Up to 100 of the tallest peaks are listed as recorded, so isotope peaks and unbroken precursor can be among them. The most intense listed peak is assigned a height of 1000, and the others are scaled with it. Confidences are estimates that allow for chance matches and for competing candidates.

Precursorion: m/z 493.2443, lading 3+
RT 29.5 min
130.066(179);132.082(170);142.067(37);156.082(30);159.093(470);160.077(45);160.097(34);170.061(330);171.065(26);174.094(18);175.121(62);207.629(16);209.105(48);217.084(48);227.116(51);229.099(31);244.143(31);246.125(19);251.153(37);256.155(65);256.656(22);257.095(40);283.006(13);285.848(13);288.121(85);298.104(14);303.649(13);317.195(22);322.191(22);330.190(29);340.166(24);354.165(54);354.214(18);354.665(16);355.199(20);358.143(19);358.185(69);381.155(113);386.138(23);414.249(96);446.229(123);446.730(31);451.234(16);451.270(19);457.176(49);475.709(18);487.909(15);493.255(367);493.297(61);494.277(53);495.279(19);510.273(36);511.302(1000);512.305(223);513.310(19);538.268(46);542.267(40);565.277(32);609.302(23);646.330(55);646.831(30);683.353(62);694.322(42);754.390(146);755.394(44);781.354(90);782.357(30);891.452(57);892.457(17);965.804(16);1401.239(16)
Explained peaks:
| m/z | ion |
|---|---|
| 175.121 | y1 |
| 317.195 | y3 |
| 414.249 | y4 |
| 207.629 | y4^2 |
| 511.302 | y5 |
| 256.155 | y5^2 |
| 683.353 | y7 |
| 754.390 | y8 |
| 891.452 | y9 |
| 446.229 | y9^2 |
| 646.330 | y13^2 |
| 609.302 | y6-NH3 |
| 246.125 | a2 |
| 209.105 | HA internal |
| 217.084 | SE internal |
| 251.153 | LH internal |
| 288.121 | SEA internal |
| 322.191 | ALH internal |
| 381.155 | HAGD internal |
| 451.234 | EALH internal |
| 159.093 | imm(W) |
| 160.097 | imm(W) 13C |
| 256.656 | y5^2 13C |
| 446.730 | y9^2 13C |
| 512.305 | y5 13C |
| 513.310 | y5 13C2 |
| 646.831 | y13^2 13C |
| 755.394 | y8 13C |
| 892.457 | y9 13C |
Assignment: WSEALHAGDPPAAR, probability 0.99
Formula: C65H96N20O20; Theoretical neutral mass: 1476.7110 Da; Precursor error: +0.1 ppm; Explained intensity: 57%; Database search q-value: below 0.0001; Source protein: Oxysterol-binding protein (LOC113493943, A0A7E5VHI8); Protein positions: 2039-2052; Taxon: Trichoplusia ni; Observed mass: 1476.711 Da; Residues whose order the peaks leave open: S2-L5, G8-D9

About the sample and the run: Organism(s): Trichoplusia ni. The sample: strain: High Five cells; material: purified recombinant human UBR4/KCMF1/CALM1 complex with copurified insect proteins; extract: HisTrap affinity and size-exclusion purification. The protease here was trypsin. Setup: Orbitrap Exploris 480, HCD.